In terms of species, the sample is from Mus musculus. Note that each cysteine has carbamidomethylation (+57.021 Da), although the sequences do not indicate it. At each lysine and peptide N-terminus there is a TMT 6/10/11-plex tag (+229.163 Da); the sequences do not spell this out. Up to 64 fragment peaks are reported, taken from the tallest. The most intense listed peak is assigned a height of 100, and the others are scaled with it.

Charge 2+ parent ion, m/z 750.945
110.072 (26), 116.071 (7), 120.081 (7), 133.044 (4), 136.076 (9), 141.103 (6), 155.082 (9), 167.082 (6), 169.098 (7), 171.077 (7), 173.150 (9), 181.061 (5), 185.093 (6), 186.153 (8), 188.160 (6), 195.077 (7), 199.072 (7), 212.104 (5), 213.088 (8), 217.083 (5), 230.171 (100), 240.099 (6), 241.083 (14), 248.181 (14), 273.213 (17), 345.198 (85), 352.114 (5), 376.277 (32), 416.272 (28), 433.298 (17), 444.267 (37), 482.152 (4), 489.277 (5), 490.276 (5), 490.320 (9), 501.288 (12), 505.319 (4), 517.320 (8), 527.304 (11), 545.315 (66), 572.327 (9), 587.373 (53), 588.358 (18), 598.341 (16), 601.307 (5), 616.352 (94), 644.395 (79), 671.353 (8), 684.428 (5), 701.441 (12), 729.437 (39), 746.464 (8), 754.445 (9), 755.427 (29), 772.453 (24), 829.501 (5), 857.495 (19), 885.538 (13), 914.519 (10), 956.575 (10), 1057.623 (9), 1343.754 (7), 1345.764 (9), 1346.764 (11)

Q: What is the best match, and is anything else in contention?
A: N[Deamidated]VTAIQGPGGK
Confidence in the match: confident, 99%

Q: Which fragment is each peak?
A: 155.082 = int(GP), 212.104 = int(GPG), 230.171 = tag ion, 345.198 = b1, 376.277 = y1, 416.272 = a2, 433.298 = y2, 444.267 = b2, 490.320 = y3, 517.320 = a3, 527.304 = b3-18, 545.315 = b3, 587.373 = y4, 588.358 = a4, 598.341 = b4-18, 616.352 = b4, 644.395 = y5, 701.441 = a5, 729.437 = b5, 755.427 = y6-17, 772.453 = y6, 829.501 = a6, 857.495 = b6, 885.538 = y7, 914.519 = b7, 956.575 = y8, 1057.623 = y9

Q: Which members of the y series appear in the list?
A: y1, y2, y3, y4, y5, y6, y7, y8 and y9.

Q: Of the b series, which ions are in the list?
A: b1, b2, b3, b4, b5, b6 and b7.

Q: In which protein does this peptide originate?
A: Isocitrate dehydrogenase [NAD] subunit alpha, mitochondrial (Idh3a, Q9D6R2), residues 67 to 77.